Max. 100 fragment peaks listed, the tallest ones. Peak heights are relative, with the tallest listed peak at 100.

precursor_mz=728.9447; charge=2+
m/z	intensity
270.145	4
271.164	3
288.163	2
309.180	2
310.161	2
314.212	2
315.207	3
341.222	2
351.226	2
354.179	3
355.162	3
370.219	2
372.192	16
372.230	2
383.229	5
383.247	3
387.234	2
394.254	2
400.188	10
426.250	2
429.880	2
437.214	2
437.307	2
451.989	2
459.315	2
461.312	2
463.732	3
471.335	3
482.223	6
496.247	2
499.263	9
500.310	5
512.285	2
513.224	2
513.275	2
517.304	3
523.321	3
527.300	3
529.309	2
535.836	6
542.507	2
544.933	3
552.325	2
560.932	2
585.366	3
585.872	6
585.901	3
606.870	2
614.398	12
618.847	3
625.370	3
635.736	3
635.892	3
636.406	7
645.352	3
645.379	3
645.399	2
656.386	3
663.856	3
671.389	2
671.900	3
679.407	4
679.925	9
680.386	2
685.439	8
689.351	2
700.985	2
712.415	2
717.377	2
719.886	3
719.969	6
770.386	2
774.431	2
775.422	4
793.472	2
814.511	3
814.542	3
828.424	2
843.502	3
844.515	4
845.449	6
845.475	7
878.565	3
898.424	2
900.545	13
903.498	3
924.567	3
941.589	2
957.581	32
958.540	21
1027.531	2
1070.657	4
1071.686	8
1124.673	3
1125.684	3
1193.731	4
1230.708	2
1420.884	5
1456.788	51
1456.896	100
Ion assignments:
270.145,b3-H2O
315.207,y3-H2O
500.310,b5
535.836,y11++
585.366,y12++
614.398,y6
635.892,y13++
679.407,y14++
843.502,b9
900.545,y9
957.581,y10
1070.657,y11
1124.673,b12
1125.684,b12 isotope
Call: VSTVLGSKAPALSVK
Est. probability: 0.99
Calculated monoisotopic mass: 1455.8661 Da; Precursor error: +6.0 ppm; Share of listed intensity explained: 17%; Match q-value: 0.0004; Precursor neutral mass: 1455.875 Da

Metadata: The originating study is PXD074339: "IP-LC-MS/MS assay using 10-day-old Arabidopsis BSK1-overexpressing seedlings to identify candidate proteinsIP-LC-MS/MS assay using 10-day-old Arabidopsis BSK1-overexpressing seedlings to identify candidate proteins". Organism of origin: Arabidopsis thaliana. Experimental condition: material: seedlings; time: 10 days; extract: anti-GFP immunoprecipitation. Protease: trypsin. Acquired on timsTOF Pro with CID.